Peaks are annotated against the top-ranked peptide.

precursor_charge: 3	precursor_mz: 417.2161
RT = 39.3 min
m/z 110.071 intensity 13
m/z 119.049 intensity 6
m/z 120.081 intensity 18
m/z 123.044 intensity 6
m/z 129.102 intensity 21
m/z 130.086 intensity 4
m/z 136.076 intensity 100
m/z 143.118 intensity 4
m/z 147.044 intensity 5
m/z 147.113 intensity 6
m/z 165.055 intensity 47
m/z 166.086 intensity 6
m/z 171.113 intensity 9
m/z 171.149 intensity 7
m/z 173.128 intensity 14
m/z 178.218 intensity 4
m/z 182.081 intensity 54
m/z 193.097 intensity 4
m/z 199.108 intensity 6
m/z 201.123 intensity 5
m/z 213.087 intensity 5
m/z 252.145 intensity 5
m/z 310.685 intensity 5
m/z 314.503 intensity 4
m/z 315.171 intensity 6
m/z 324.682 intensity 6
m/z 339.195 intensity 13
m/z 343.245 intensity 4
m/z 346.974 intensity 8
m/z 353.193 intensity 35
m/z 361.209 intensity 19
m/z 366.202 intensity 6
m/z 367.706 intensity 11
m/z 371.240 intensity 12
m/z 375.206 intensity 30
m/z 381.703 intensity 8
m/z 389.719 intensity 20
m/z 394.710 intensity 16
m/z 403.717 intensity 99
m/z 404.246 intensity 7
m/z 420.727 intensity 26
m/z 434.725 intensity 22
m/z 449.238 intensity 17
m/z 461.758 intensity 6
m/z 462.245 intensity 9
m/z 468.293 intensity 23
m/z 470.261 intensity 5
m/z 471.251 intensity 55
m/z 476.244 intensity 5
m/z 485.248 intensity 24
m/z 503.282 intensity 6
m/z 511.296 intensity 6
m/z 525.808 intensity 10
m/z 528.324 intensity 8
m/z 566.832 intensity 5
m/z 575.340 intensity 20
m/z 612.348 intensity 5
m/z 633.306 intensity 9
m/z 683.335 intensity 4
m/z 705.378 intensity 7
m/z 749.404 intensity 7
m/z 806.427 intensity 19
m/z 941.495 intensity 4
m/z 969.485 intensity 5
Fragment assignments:
imm(Y): 136.076
b8^2: 403.717
y1: 182.081
b7^2: 375.206
b9^2: 485.248
b8: 806.427
b8-H2O^2: 394.710
imm(H): 110.071
a2: 171.113
b7: 749.404
b7-H2O^2: 366.202
b2: 199.108
internal-PVRTG: 511.296
b9-H2O^2: 476.244
b9: 969.485
b6: 612.348
a9: 941.495
Interpretation: TPVRTGHGYVY (confidence 99%)
Molecular formula: C57H84N16O16
Share of listed intensity explained: 42%
Backbone bonds with an ion: 6 of 10
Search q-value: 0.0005
Taxon: Homo sapiens
Observed mass: 1248.626 Da
Order not shown by the fragments: T1-P2, V3-G6

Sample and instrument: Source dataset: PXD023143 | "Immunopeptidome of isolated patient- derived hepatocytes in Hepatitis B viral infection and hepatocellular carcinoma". Source organism: Homo sapiens. The sample: extract: HLA-I bound peptides (immunoprecipitation). No digest: the peptides were measured without adding a protease. Instrument and fragmentation method: Orbitrap Fusion Lumos, HCD.